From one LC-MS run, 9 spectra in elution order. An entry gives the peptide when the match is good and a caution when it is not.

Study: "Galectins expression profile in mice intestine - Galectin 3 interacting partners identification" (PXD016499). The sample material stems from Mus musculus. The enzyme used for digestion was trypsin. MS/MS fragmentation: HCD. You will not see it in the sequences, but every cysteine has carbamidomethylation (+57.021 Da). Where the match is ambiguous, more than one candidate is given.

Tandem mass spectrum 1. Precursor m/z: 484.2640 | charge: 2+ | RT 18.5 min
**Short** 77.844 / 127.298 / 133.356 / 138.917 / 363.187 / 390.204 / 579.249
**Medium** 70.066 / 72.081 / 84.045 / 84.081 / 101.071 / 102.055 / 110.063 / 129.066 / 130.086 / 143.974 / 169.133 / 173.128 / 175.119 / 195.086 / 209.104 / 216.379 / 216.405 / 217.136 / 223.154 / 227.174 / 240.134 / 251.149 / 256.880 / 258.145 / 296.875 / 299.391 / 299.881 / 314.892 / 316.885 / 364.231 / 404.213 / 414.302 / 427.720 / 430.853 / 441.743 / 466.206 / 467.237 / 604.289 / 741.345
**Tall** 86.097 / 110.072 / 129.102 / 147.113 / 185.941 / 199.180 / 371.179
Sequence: ILHAEQEK
Posterior probability: 95%
Assigned peaks:
mz,ion
84.045,immonium E-18
84.081,immonium K-17
86.097,immonium L/I
101.071,immonium Q
102.055,immonium E
110.072,immonium H
129.102,y1-18
130.086,y1-17
147.113,y1
199.180,a2
209.104,int(HA)
223.154,int(LH-28)
227.174,b2
251.149,int(LH)
258.145,y2-18
364.231,b3
371.179,y6^2+
404.213,y3
427.720,y7^2+
466.206,int(HAEQ)
604.289,y5
741.345,y6

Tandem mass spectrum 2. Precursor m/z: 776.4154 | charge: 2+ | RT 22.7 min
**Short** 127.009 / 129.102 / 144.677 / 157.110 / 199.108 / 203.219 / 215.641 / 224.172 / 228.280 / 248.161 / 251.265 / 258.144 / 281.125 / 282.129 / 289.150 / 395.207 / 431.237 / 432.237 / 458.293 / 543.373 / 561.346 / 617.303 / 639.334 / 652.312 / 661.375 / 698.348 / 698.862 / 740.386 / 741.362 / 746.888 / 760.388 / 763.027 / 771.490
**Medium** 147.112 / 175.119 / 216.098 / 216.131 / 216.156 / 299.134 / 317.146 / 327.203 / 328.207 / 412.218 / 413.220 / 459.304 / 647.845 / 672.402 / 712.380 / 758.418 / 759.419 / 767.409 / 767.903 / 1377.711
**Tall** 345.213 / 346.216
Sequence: KEHQEEVEVLRR
Posterior probability: 99%
Assigned peaks:
mz,ion
157.110,y1-18
175.119,y1
258.144,b2
395.207,b3
543.373,y4
639.334,y10-17^2+
647.845,y10^2+
652.312,b5
672.402,y5
712.380,y11^2+
767.409,p-18^2+
767.903,p-17^2+
771.490,y6
1377.711,b11

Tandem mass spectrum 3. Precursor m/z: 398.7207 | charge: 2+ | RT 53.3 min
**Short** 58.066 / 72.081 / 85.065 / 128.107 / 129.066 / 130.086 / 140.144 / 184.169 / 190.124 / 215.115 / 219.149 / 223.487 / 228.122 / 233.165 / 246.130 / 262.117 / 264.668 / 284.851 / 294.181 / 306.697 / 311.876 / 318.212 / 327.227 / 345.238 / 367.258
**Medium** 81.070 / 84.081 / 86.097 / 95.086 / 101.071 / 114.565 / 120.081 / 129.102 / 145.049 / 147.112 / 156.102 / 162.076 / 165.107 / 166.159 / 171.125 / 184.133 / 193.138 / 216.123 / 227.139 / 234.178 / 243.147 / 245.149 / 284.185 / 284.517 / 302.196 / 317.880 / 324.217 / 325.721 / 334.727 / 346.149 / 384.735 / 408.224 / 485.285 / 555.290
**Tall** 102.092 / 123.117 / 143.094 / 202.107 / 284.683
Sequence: GAIFGGFK
Posterior probability: 90%
Assigned peaks:
mz,ion
84.081,immonium K-17
86.097,immonium L/I
101.071,a2
120.081,immonium F
129.066,b2
129.102,y1-18
130.086,y1-17
147.112,y1
294.181,y2
408.224,y4
555.290,y5

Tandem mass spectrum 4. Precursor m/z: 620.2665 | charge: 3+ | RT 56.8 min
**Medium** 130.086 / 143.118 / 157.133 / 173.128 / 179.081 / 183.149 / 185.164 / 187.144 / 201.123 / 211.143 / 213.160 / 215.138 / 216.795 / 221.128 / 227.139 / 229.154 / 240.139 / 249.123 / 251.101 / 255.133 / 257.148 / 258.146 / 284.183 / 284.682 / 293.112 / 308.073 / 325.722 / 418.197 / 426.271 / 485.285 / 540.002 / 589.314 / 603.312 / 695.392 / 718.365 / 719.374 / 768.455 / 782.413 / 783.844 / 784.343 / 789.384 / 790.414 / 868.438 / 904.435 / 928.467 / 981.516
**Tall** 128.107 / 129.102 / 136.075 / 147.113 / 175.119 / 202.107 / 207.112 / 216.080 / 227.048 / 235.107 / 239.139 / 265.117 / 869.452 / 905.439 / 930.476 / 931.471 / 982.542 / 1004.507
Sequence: YEFESEKNYDEFMK
Posterior probability: 60%
Assigned peaks:
mz,ion
129.102,y1-18
130.086,y1-17
136.075,immonium Y
147.113,y1
265.117,a2
293.112,b2
783.844,y12^2+
784.343,y12^2+ 13C

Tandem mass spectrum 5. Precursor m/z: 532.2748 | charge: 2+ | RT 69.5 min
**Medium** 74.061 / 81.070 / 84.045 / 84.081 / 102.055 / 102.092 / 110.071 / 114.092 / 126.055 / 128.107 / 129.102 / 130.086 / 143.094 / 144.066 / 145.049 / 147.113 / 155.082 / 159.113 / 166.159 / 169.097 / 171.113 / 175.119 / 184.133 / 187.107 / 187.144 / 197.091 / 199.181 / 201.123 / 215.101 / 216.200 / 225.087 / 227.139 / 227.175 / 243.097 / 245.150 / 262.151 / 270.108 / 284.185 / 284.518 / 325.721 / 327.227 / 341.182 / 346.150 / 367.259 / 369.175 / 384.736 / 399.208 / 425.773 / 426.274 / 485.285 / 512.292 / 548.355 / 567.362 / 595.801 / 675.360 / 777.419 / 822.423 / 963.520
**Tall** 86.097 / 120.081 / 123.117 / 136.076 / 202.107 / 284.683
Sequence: [Acetyl]-ATNFNDIVK
Posterior probability: 90%
Assigned peaks:
mz,ion
74.061,immonium T
84.081,immonium K-17
86.097,immonium L/I
120.081,immonium F
129.102,y1-18
130.086,y1-17
147.113,y1
187.107,a2
197.091,b2-18
215.101,b2

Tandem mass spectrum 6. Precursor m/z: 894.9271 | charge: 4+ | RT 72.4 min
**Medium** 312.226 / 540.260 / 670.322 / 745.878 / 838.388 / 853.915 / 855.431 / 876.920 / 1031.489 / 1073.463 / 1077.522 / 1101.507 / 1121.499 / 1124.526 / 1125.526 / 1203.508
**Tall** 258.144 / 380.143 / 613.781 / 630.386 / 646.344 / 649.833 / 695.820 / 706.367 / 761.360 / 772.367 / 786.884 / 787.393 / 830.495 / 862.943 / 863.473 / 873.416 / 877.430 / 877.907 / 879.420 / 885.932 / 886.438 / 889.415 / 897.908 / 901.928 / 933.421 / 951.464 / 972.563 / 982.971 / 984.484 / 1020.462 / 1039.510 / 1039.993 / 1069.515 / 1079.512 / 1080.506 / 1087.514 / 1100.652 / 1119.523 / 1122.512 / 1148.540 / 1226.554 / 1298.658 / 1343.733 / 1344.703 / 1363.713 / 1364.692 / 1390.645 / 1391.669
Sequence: DVMQNHLLQM[Oxidation]LCLVAM[Oxidation]EKPATTGSDDVRDEK
Posterior probability: 90%
Assigned peaks:
mz,ion
258.144,y2-18
540.260,b9^2+
613.781,b10^2+
646.344,y5
670.322,b11^2+
695.820,y13^2+
761.360,y6
838.388,b7
897.908,y16^2+
933.421,y17^2+
951.464,b8
982.971,y18^2+
1020.462,y9
1039.510,y19^2+
1079.512,b9
1080.506,b9 13C
1087.514,y20-64^2+
1119.523,y20^2+
1121.499,y10
1122.512,y10 13C
1226.554,b10
1390.645,y13

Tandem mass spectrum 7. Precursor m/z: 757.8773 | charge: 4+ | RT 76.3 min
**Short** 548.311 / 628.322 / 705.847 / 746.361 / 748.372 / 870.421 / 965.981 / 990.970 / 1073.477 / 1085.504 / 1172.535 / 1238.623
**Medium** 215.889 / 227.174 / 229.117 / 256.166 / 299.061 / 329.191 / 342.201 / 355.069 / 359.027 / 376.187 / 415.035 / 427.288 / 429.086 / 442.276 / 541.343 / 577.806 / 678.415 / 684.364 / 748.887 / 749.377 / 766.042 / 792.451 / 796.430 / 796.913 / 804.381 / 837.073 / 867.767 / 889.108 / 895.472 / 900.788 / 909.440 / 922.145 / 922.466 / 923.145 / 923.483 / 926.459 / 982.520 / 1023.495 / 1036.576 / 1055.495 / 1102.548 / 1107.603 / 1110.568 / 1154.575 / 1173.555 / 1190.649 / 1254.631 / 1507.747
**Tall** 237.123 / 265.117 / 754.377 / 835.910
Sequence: TYVGVVDGEKEGDSPQLM[Oxidation]AIMNHVLGPR
Posterior probability: 99%
Assigned peaks:
mz,ion
237.123,a2
256.166,int(VGV)
265.117,b2
329.191,y3
442.276,y4
541.343,y5
678.415,y6
684.364,y12^2+
792.451,y7
796.913,y14^2+
837.073,y23^3+
889.108,y25^3+
922.145,y26^3+
923.483,y8
926.459,y17^2+
990.970,y18^2+
1036.576,y9
1107.603,y10
1190.649,y11-64
1254.631,y11

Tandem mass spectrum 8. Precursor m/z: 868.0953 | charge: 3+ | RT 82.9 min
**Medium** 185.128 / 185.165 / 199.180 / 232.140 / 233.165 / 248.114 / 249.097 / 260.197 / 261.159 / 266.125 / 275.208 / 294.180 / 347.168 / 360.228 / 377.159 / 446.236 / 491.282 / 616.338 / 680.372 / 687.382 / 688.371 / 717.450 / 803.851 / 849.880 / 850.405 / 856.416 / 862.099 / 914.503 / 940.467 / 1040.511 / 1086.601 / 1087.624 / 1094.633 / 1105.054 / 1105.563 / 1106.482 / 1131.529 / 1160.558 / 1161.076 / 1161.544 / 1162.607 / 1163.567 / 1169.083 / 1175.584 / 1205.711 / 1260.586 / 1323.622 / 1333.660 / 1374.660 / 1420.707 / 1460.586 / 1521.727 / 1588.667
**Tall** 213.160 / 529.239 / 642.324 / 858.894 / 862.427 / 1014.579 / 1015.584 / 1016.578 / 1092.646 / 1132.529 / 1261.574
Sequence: QHQESLDINNPRDFIDCFLIK
Posterior probability: 90%
Assigned peaks:
mz,ion
248.114,b2-18
249.097,b2-17
260.197,y2
266.125,b2
377.159,b3-17
446.236,y7-17^2+
680.372,y5
862.099,p-18^3+
862.427,p-17^3+
940.467,y15^2+
1040.511,y17^2+
1105.054,y18^2+
1105.563,y18^2+ 13C
1106.482,b18-18^2+
1160.558,y19-17^2+
1161.544,b10-18
1169.083,y19^2+

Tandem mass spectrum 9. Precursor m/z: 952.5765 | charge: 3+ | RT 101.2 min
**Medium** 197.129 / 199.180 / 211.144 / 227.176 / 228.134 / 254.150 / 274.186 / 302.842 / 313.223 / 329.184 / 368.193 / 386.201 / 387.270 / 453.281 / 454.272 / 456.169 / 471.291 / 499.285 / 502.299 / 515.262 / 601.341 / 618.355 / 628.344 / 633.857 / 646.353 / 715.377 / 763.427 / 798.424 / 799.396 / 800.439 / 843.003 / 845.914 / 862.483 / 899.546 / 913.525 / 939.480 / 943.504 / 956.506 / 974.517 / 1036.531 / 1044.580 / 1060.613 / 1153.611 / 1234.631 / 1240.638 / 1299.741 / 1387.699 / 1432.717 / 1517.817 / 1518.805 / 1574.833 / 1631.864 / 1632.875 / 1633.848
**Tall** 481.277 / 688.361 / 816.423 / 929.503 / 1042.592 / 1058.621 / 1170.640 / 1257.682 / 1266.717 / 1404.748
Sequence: LPLGLLLHPFKDLVQLPVVTSSTIVR
Posterior probability: 90%
Assigned peaks:
mz,ion
211.144,b2
274.186,y2
387.270,y3
471.291,y4-17
763.427,y7
843.003,b15^2+
862.483,y8
899.546,b16^2+
1058.621,y10
1299.741,y12
Probable co-eluting peptide: GTLGGLFSQILQGEDIVR (2+), giving b5 386.201, b6 499.285, y4 502.299, b7 646.353, y6 688.361, y7 816.423, y8 929.503, y10 1170.640, y11 1257.682, y12 1404.748, y13 1517.817, y15 1631.864